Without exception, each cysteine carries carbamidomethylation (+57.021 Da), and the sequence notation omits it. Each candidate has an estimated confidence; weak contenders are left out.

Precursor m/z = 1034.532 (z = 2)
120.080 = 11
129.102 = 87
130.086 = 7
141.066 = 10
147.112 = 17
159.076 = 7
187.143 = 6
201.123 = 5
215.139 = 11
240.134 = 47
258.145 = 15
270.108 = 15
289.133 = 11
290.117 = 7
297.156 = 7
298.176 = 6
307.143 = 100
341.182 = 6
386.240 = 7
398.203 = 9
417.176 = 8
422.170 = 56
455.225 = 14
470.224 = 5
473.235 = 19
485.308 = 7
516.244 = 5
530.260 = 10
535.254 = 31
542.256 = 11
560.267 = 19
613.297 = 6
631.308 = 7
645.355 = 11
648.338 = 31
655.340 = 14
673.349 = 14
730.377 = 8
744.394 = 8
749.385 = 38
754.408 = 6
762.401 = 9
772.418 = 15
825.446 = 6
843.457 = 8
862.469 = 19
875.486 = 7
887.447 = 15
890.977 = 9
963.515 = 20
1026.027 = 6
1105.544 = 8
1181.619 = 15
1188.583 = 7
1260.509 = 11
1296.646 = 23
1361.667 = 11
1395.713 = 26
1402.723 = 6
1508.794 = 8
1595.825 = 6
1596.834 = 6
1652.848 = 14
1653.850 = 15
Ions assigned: Imm-F (120.080); y1-H2O+ (129.102); y1-NH3+ (130.086); b2-H2O+ (141.066); y1+ (147.112); b2+ (159.076); internal TL-CO (187.143); internal SI (201.123); internal TL (215.139); internal EK-H2O (240.134); internal EK (258.145); b3-H2O+ (270.108); y2-H2O+ (289.133); y2-NH3+ (290.117); y2+ (307.143); internal KGSI (386.240); b4-H2O+ (398.203); y3+ (422.170); b5-H2O+ (455.225); b5+ (473.235); y4+ (535.254); b6-H2O+ (542.256); b6+ (560.267); y5-NH3+ (631.308); a7+ (645.355); y5+ (648.338); b7-H2O+ (655.340); b7+ (673.349); y6+ (749.385); b8-H2O+ (754.408); b8+ (772.418); y7+ (862.469); b9+ (887.447); y16++ (890.977); y8+ (963.515); p-NH3++ (1026.027); b11+ (1105.544); y10+ (1181.619); b12-H2O+ (1188.583); y11+ (1296.646); y12+ (1395.713); b14-H2O+ (1402.723); y13+ (1508.794); y14+ (1595.825); y14+ iso1 (1596.834); y15+ (1652.848); y15+ iso1 (1653.850)
Shortlist:
- GTEKGSIVDFATLTLIDCK, 99%
Monoisotopic mass: 2067.0558 Da; Matched intensity: 87%; Bond coverage: 16 of 18; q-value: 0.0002; Precursor neutral mass: 2067.049 Da; Specificity: one end was not made by the enzyme; Order not shown by the fragments: G1-T2, F10-A11

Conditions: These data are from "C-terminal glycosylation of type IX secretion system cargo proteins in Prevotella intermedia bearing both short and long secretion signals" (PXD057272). Biological source: Prevotella intermedia ATCC 25611 = DSM 20706. Conditions of this sample: strain: ATCC 25611; medium: brain-heart infusion and tryptic soy broth with hemin, vitamin K and cysteine; time: 24 h growth. Proteins were cut into peptides with trypsin. The peptides were measured on Orbitrap Fusion Lumos.